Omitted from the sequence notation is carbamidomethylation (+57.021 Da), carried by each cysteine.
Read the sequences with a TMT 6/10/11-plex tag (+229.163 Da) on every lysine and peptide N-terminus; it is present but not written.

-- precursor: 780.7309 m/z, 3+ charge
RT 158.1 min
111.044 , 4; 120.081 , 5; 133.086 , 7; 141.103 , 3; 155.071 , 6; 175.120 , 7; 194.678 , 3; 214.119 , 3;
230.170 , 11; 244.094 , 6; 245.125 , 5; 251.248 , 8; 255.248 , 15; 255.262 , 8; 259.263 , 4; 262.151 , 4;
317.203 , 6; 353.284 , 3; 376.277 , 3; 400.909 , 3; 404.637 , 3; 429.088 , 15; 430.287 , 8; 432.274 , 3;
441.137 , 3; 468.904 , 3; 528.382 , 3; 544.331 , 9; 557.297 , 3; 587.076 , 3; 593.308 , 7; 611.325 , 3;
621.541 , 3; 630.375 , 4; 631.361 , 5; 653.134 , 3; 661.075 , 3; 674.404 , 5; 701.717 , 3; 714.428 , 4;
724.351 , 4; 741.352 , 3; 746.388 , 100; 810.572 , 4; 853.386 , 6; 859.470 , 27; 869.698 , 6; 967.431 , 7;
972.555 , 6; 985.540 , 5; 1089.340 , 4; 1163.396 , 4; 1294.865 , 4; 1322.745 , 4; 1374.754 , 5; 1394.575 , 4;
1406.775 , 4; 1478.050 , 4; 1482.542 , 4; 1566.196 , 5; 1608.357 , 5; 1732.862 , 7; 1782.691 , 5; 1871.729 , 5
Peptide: SLNSDILTSNVNEMMSISR, probability 99%
Formula: C93[13C]4H167N26[15N]O35S2; Calculated monoisotopic mass: 2339.1664 Da; Precursor error: +1.9 ppm; Share of listed intensity explained: 51%; Species: Cyprinodon variegatus; Measured neutral mass: 2339.171 Da
Peak labels: y1+ 175.120 | int(NV) 214.119 | cleaved tag 230.170 | int(NE) 244.094 | y2-NH3+ 245.125 | y2+ 262.151 | b1+ 317.203 | b2+ 430.287 | b3+ 544.331 | y5+ 593.308 | b4+ 631.361 | y6+ 724.351 | y13++ 741.352 | b5+ 746.388 | y7+ 853.386 | b6+ 859.470 | y8+ 967.431 | b7+ 972.555

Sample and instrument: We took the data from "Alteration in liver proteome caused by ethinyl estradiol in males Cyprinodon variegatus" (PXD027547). organism=Cyprinodon variegatus. Digestion protease: trypsin. Note that the instrument was LTQ Orbitrap Elite.